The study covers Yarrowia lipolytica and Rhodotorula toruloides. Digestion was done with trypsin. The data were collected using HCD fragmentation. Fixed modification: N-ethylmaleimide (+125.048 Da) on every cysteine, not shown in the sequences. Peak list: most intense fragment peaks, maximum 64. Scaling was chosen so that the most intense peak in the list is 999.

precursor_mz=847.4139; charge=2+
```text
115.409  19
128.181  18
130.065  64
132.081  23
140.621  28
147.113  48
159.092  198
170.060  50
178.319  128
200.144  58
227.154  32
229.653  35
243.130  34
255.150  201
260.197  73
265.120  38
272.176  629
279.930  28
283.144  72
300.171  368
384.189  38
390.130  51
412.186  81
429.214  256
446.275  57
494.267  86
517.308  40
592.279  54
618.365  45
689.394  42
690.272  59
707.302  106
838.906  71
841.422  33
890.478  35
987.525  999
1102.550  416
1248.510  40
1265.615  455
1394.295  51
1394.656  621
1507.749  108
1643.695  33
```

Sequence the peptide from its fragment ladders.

The precursor ion at m/z 847.4139 carries charge 2+, so its neutral mass is 1692.813 Da.

y series read C-terminus first; origin at water plus a proton (19.018):
y1 147.113: +128.095 = K
y2 260.197: +113.084 = L/I
y3 446.275: +186.078 = W
y4 517.308: +71.033 = A
y5 618.365: +101.057 = T
y6 689.394: +71.029 = A
y8 890.478: +201.084 = a mass that would fit N + S
y9 987.525: +97.047 = P
y10 1102.550: +115.025 = D
y11 1265.615: +163.065 = Y
y12 1394.656: +129.041 = E
y13 1507.749: +113.093 = L/I
What is left from the last y ion to MH+: 186.07 = W

b series read N-terminus first; origin at a proton (1.007):
b2 300.171: +299.164 = a mass that would fit L/I + W
b3 429.214: +129.043 = E
b4 592.279: +163.065 = Y
b5 707.302: +115.023 = D

Putting the steps together: WLEYDP[gap 201.084]ATAWLK. This is not a full sequence. Each L may be isoleucine.

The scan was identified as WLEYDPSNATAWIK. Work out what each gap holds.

201.084 = SN (calculated 201.075)
The whole peptide comes to 1692.815 Da, against 1692.813 measured.

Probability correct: 99%
Peak assignments:
ion	m/z
y9	987.525
a2	272.176
y12	1394.656
y11	1265.615
y10	1102.550
b2	300.171
b3	429.214
imm. W	159.092
y13	1507.749
b5	707.302
y9++	494.267
y2	260.197
precursor-NH3++	838.906
y3	446.275
b4	592.279
y1	147.113
y5	618.365
y6	689.394
y4	517.308
y8	890.478